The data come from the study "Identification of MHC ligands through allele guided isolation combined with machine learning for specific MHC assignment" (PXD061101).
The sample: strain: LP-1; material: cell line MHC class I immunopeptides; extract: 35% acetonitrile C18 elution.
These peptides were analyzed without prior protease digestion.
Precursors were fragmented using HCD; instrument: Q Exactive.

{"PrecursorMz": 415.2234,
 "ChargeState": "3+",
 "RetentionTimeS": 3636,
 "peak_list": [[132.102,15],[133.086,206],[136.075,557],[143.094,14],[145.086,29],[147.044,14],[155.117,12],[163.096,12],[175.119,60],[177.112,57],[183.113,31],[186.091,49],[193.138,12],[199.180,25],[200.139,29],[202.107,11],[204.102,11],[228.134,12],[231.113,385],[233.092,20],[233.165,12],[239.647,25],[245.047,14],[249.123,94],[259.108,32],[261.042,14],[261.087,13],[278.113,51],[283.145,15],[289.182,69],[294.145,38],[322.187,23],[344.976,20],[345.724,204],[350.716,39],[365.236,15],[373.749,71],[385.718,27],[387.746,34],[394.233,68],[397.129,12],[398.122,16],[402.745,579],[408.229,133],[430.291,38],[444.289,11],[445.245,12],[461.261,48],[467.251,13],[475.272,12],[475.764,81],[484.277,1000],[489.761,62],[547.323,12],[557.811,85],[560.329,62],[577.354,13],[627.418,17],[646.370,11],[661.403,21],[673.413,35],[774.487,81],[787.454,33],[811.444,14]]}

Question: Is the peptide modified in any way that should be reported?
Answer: No.

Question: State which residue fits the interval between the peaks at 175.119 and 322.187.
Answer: The difference is 147.068, which corresponds to phenylalanine (F), residue mass 147.068.

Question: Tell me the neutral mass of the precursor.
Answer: In daltons, 1242.648, from (m/z − 1.00728) × 3.

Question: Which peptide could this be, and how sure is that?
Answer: EFYNLVRFR
Certainty: 0.99

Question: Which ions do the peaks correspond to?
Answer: 175.119: y1; 322.187: y2; 239.647: y3++; 577.354: y4; 289.182: y4++; 345.724: y5++; 402.745: y6++; 484.277: y7++; 557.811: y8++; 461.261: y3-NH3; 560.329: y4-NH3; 673.413: y5-NH3; 787.454: y6-NH3; 394.233: y6-NH3++; 475.764: y7-NH3++; 259.108: b2-H2O; 249.123: a2; 200.139: internal NL-CO; 228.134: internal NL; 278.113: internal YN; 136.075: immonium Y

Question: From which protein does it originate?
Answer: Squalene synthase (FDFT1, P37268), residues 12 to 20.

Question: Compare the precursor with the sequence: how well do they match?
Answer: The m/z should be 415.2243 in theory, so the error is -2.1 ppm.

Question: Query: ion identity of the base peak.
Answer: m/z 484.277 corresponds to y7++, i.e. the last 7 residues (YNLVRFR), charge 2+.

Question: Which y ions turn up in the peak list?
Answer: y1, y2, y3, y4, y5, y6, y7 and y8.